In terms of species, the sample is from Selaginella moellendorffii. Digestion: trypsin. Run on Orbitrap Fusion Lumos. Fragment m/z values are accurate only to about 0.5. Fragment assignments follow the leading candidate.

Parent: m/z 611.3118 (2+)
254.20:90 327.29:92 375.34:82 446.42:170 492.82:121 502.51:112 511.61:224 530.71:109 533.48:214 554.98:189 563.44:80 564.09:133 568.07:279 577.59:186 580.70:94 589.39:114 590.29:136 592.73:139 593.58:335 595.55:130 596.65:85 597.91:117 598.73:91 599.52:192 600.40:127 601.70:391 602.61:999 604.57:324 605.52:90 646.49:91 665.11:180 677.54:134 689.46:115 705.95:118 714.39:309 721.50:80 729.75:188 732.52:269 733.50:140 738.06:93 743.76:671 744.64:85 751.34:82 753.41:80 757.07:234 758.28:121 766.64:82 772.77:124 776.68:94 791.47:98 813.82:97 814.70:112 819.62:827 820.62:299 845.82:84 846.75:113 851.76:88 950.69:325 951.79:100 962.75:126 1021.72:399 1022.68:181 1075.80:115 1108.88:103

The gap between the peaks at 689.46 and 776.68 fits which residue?
The two peaks differ by 87.22; this matches serine (S), residue mass 87.03.

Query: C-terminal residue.
Lysine, written K.

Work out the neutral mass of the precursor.
By the relation M = (m/z − 1.00728) × 2, M is 1220.609 Da.

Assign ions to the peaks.
446.42 is y4; 533.48 is y5; 604.57 is y6; 732.52 is y7; 819.62 is y8; 950.69 is y9; 1021.72 is y10; 511.61 is y10^2; 554.98 is y11^2; 689.46 is b7; 776.68 is b8; 962.75 is b10; 1075.80 is b11; 375.34 is a4; 602.61 is prec-H2O^2; 605.52 is y6 M+1; 733.50 is y7 M+1; 820.62 is y8 M+1; 951.79 is y9 M+1; 1022.68 is y10 M+1

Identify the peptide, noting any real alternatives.
LSAMSQASGELK, confident, 99%

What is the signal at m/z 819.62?
Assignment for m/z 819.62: y8, i.e. the last 8 residues (SQASGELK), charge 1+.

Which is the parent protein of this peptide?
FAD-binding PCMH-type domain-containing protein (SELMODRAFT_444585, D8SBA3), residues 537 to 548 (other genes whose proteins hold it: 1).